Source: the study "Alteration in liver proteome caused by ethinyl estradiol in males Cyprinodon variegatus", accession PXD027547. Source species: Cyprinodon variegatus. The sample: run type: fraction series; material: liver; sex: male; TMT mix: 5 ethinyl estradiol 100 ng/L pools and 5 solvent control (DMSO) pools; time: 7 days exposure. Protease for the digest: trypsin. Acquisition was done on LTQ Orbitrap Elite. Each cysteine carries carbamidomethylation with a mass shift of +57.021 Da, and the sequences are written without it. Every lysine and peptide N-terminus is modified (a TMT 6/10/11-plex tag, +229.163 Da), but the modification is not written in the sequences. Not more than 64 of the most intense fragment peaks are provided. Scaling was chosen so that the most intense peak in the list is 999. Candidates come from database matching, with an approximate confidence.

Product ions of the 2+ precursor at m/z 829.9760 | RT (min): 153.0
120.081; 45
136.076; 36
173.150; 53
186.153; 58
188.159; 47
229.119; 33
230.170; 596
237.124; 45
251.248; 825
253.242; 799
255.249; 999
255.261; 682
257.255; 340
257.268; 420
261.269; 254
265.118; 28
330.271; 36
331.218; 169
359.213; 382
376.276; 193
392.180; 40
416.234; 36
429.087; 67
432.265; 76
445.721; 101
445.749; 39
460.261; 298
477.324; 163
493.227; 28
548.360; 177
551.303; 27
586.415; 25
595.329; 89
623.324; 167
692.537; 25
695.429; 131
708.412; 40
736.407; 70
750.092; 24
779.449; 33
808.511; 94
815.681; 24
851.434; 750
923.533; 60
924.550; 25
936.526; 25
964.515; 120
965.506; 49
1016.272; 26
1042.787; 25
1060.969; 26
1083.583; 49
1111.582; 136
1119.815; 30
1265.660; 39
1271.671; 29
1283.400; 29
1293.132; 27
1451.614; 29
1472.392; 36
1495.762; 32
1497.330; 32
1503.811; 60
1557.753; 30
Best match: ETYLDLFATK [secure]
Molecular formula: C72[13C]8H125N13[15N]2O22
Monoisotopic mass: 1657.9333 Da
Error: +2.5 ppm
Share of listed intensity explained: 41%
Backbone bonds with an ion: 9 of 9
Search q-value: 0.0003
Precursor neutral mass: 1657.937 Da
Residues whose order the peaks leave open: none
What each peak is: [(120.081, "imm(F)"), (136.076, "imm(Y)"), (230.170, "tag ion"), (331.218, "a_1+"), (359.213, "b_1+"), (376.276, "y_1+"), (392.180, "YLD internal"), (432.265, "a_2+"), (460.261, "b_2+"), (477.324, "y_2+"), (493.227, "TYLD internal"), (548.360, "y_3+"), (595.329, "a_3+"), (623.324, "b_3+"), (695.429, "y_4+"), (708.412, "a_4+"), (736.407, "b_4+"), (808.511, "y_5+"), (851.434, "b_5+"), (923.533, "y_6+"), (936.526, "a_6+"), (964.515, "b_6+"), (1111.582, "b_7+"), (1265.660, "b_9-H2O+")]